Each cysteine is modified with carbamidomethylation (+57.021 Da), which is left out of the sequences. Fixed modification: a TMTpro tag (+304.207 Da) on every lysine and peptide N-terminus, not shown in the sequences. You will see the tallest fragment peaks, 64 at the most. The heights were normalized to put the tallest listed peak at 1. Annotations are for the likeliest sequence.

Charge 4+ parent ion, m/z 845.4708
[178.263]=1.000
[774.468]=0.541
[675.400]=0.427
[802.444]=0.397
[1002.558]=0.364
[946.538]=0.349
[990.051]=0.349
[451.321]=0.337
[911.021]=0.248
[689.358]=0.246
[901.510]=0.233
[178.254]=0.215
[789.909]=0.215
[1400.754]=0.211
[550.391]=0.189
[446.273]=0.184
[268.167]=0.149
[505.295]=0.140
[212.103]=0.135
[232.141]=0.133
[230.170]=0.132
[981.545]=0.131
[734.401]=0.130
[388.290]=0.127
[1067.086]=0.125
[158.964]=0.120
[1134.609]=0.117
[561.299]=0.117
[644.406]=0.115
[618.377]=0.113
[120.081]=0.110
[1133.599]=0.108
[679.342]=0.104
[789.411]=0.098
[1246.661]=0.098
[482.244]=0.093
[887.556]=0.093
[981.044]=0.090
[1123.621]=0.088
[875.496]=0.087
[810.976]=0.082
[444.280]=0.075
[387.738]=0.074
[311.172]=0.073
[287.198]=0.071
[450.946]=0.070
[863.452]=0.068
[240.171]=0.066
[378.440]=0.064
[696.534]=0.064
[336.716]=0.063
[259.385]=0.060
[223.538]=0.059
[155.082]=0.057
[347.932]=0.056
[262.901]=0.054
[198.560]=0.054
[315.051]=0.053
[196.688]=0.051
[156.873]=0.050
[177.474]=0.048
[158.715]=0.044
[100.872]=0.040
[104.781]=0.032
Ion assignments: 232.141 is y2, 446.273 is y4, 561.299 is y5, 689.358 is y6, 802.444 is y7, 901.510 is y8, 1002.558 is y9, 1133.599 is y10, 1400.754 is y13, 505.295 is b2, 618.377 is b3, 675.400 is b4, 774.468 is b5, 887.556 is b6, 810.976 is b10++, 875.496 is b11++, 911.021 is b12++, 946.538 is b13++, 990.051 is b14++, 1067.086 is b16++, 1123.621 is b17++, 981.044 is b14-H2O++, 981.545 is b14-NH3++, 155.082 is internal-PG, 268.167 is internal-PGL, 734.401 is internal-EGDK, 1134.609 is y10 M+1
Peptide call: AEIGVIEGDKEAASPGLMTVLQDTLGR - 0.99
Modified residues: only the fixed ones | Elemental formula: C134[13C]14H250N34[15N]4O48S | Theoretical neutral mass: 3377.8362 Da | Mass error: +5.3 ppm | Share of listed intensity explained: 55% | Bonds covered: 19 of 26 | Protein: Advillin (Avil, O88398) | Location: 203-229 | Taxon: Mus musculus

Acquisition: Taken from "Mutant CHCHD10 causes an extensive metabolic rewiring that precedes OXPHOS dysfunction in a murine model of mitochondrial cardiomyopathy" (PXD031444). The sample was sourced from Mus musculus. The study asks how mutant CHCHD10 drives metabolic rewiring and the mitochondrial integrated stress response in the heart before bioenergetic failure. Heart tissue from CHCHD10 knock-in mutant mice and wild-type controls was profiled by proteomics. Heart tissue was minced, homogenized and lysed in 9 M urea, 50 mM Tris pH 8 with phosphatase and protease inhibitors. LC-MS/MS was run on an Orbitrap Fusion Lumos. Sample conditions: material: heart. The protein sample was treated with trypsin for digestion. Instrument: Orbitrap Fusion Lumos, HCD.